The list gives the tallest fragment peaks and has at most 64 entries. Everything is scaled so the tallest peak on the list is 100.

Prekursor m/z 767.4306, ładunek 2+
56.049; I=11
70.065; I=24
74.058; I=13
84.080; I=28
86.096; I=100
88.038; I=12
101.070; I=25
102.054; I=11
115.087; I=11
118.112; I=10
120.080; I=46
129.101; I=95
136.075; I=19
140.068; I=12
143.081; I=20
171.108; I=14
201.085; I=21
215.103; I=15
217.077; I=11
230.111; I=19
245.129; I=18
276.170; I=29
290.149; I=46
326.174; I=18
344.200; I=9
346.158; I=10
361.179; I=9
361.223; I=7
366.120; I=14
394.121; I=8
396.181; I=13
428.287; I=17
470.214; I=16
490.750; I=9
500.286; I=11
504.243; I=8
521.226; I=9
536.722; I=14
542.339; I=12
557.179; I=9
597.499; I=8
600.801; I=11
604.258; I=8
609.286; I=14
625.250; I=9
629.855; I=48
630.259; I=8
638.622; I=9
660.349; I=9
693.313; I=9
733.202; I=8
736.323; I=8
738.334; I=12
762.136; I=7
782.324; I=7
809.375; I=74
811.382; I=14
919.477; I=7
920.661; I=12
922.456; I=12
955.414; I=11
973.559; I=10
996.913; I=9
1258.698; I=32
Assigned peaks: 70.065: Imm-P, 84.080: Imm-K-NH3, 86.096: Imm-L/I, 88.038: Imm-D, 120.080: Imm-F, 129.101: y1-H2O, 276.170: b2, 428.287: y4, 629.855: y12^2, 1258.698: y12
Ranked matches: {"FKPTSFDGIIPALK": 0.60}
Precursor neutral mass: 1532.847 Da
Looks chimeric with: AAFVDYDYSDTQIAETFEGR (3+), giving 143.081: b2, 290.149: b3, 504.243: b5, 809.375: y7, 922.456: y8

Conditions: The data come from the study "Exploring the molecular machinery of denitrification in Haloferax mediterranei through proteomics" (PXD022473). Organism of origin: Haloferax mediterranei ATCC 33500. Proteolytic enzyme: trypsin. Peptide fragmentation: CID.